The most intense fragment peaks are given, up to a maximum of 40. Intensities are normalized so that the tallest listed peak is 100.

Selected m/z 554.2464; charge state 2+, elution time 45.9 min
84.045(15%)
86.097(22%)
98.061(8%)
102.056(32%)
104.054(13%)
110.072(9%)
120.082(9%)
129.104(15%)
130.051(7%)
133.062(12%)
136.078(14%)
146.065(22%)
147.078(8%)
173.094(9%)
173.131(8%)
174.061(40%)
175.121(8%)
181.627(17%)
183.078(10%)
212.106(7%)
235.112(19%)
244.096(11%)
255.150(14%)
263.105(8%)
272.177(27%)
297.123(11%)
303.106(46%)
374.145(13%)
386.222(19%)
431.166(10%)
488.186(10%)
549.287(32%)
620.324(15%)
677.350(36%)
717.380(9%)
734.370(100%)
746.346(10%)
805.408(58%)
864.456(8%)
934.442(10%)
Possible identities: {"[Acetyl]-MEAGGAYNPR": "near certain"}
Chemical formula: C46H70N14O16S
Calculated mass: 1106.4815 Da
Mass error: -2.9 ppm
Matched intensity: 75%
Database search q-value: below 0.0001
Neutral mass: 1106.478 Da
Residues the ladder does not order: none
Ion assignments:
| m/z | ion |
|---|---|
| 175.121 | y1+ |
| 272.177 | y2+ |
| 386.222 | y3+ |
| 549.287 | y4+ |
| 620.324 | y5+ |
| 677.350 | y6+ |
| 734.370 | y7+ |
| 805.408 | y8+ |
| 934.442 | y9+ |
| 174.061 | b1+ |
| 303.106 | b2+ |
| 374.145 | b3+ |
| 431.166 | b4+ |
| 488.186 | b5+ |
| 255.150 | y2-NH3+ |
| 146.065 | a1+ |
| 212.106 | int NP |
| 235.112 | int AY |
| 84.045 | E-H2O immonium |
| 102.056 | E immonium |
| 104.054 | M immonium |
| 136.078 | Y immonium |

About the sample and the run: This sample is of Arabidopsis thaliana origin. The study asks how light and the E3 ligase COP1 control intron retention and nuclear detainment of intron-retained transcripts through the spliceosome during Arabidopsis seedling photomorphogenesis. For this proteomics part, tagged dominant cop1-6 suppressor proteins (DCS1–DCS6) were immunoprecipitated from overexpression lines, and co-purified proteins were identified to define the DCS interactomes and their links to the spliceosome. Conditions of this sample: genotype: DCS2 overexpression (YFP tag); treatment: immunoprecipitation bait DCS2 (YFP tag). The digesting enzyme was trypsin. Instrument used: Orbitrap Fusion. Fragmentation used: HCD.